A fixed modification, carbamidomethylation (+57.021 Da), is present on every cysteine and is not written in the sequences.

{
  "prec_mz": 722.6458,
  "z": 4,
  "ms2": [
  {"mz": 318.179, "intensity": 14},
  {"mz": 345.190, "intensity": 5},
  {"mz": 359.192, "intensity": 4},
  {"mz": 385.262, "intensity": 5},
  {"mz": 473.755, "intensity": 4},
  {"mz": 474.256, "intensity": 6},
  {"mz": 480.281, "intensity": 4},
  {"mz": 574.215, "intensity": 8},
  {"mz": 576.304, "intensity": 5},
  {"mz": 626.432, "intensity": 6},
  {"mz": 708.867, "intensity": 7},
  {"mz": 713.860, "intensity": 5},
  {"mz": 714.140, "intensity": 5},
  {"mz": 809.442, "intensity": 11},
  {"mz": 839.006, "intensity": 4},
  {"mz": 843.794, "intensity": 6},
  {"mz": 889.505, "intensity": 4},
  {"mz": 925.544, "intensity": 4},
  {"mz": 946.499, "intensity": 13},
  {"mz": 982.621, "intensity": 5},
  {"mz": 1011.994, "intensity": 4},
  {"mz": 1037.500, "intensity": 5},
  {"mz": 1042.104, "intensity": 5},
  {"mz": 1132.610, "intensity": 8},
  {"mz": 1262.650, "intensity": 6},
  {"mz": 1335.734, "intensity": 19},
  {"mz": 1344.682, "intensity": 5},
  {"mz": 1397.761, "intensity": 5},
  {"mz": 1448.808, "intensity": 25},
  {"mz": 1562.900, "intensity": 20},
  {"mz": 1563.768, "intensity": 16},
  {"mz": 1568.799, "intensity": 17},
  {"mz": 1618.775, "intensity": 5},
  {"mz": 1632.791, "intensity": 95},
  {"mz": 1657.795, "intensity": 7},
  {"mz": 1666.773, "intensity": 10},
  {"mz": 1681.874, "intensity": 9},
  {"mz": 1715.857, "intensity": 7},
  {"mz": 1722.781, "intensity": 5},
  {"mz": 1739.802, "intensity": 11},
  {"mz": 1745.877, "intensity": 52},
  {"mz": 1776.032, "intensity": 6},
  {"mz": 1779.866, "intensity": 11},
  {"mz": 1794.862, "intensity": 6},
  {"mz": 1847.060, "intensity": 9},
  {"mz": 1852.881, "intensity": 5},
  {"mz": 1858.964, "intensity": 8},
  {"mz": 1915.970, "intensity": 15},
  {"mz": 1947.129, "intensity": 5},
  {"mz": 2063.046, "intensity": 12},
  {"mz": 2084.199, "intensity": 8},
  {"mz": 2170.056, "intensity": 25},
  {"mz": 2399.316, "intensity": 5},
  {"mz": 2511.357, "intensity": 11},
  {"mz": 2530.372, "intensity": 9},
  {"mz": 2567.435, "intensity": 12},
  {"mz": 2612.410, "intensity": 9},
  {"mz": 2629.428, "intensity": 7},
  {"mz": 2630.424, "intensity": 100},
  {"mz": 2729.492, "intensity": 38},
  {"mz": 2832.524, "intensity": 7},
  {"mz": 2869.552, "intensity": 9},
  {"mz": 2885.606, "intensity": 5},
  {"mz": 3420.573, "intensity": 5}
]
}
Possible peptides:
#1 GTVTEM(ox)AVHVATILLCGHNQILKPLR (probable)
Error: -1.1 ppm; Share of listed intensity explained: 31%; Precursor neutral mass: 2886.554 Da; Residues whose order the peaks leave open: G1-T2, E5-V8, H9-V10, T12-L14, C16-I21, L22-K23, P24-R26
Peak labels: 359.19 b4, 385.26 y3, 626.43 y5, 843.79 y22^3+, 1042.10 y18^2+, 1335.73 y11, 1448.81 y12, 1776.03 y15, 1847.06 y16, 2511.36 y22-H2O, 2612.41 y23-H2O, 2630.42 y23, 2729.49 y24

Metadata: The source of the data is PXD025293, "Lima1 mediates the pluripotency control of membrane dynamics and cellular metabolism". The sample material stems from Mus musculus. Proximity-biotinylated lysates (1 mg) digested with LysC/trypsin; biotinylated peptides enriched with anti-biotin antibody beads; C18 Stage tips; nanoElute C18 90 min gradient; timsTOF Pro positive mode PASEF. Sample details: treatment: proximity-dependent biotinylation of Lima1 interactors; extract: anti-biotin antibody enrichment of biotinylated peptides. The proteins had been digested by trypsin. The instrument was timsTOF Pro. Where isotope peaks gave a fragment's charge, it was converted to its singly charged m/z.